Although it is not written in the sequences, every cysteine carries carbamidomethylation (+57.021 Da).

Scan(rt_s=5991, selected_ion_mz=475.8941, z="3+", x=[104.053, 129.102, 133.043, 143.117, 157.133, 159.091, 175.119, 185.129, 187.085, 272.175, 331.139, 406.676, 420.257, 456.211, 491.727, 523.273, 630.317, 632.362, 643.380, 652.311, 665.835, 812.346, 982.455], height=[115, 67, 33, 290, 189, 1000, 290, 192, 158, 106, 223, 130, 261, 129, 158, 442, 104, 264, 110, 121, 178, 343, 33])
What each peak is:
175.119 y1 +R
523.273 y4 +PNH
652.311 y5 +E
812.346 y6 +C
406.676 y6²⁺
456.211 y7²⁺ +V
982.455 y8 +A
491.727 y8²⁺
331.139 b3 +SGW
157.133 int(IA-CO)
185.129 int(IA)
133.043 Imm-C(cam)
159.091 Imm-W
Shortlist:
1. SGWIAVCEPNHR (almost certain)
Modified residues: only the fixed ones
Precursor error: -1.0 ppm
Intensity explained: 67%
Bonds covered: 7 of 11
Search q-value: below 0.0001
Source protein: Transcriptional regulator, Cro/CI family (PP_3896, Q88G30)
Position in protein: 136-147
Taxon: Pseudomonas putida
Measured neutral mass: 1424.660 Da
Order not fixed by the main ion series: S1-W3, P9-H11

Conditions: Source organism: Pseudomonas putida KT2440. Sample details: strain: PaW85 (KT2440 isogenic); material: whole cells; genotype: wild type; medium: M9 glucose + casamino acids; time: mid-log phase. Digestion enzyme: trypsin. These spectra were measured on LTQ Orbitrap XL.